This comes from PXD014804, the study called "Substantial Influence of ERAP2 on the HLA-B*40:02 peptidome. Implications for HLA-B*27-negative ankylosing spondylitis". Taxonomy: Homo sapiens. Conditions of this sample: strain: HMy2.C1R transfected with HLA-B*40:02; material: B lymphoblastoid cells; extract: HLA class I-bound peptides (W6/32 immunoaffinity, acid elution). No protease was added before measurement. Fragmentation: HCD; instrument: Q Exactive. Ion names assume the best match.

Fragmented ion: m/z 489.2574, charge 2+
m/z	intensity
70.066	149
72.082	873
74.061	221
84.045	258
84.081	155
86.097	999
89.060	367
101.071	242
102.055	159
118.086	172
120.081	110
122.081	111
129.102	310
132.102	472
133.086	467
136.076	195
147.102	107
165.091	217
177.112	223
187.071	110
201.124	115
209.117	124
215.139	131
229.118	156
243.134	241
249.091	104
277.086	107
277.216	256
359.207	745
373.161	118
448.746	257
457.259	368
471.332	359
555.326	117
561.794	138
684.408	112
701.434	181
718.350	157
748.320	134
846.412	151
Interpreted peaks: y1 (132.102) | y6 (701.434) | b2 (277.086) | b6 (718.350) | b7 (846.412) | y2-NH3 (243.134) | y6-NH3 (684.408) | a2 (249.091) | precursor-CH4SO^2+ (457.259) | imm V (72.082) | imm E-H2O (84.045) | imm L/I (86.097) | imm Q (101.071) | imm E (102.055)
Sequence: M(+15.99)EVRVSQL
Match probability: 85%
Close rivals: none of these, probability 15%
Modifications: oxidation on M1
Theoretical neutral mass: 976.5012 Da
Explained intensity: 44%
From protein: Core-binding factor subunit beta (CBFB, Q13951)
Position in protein: 164-171
Protein's organism: Homo sapiens